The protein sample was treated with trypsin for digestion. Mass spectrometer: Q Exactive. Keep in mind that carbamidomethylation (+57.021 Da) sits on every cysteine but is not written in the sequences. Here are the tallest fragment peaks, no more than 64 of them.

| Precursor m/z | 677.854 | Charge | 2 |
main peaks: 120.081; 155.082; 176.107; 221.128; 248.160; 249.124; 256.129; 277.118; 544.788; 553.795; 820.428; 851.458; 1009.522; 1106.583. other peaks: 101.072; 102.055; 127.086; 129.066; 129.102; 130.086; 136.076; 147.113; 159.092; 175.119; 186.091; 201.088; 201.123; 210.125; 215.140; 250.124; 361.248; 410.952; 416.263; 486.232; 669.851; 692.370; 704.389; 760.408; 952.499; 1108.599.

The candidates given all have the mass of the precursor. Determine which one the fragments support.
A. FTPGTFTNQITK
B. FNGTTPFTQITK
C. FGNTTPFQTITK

Answer: A (FTPGTFTNQITK).

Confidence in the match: near certain, 99%
Annotation:
imm. Q: 101.072
imm. F: 120.081
int PG-CO: 127.086
y1-H2O: 129.102
y1-NH3: 130.086
y1: 147.113
int PG: 155.082
int IT: 215.140
a2: 221.128
y2: 248.160
b2: 249.124
int TPG: 256.129
y3: 361.248
b5-H2O: 486.232
y10-H2O^2+: 544.788
y10^2+: 553.795
y6: 704.389
y7: 851.458
y8: 952.499
y9: 1009.522
y10: 1106.583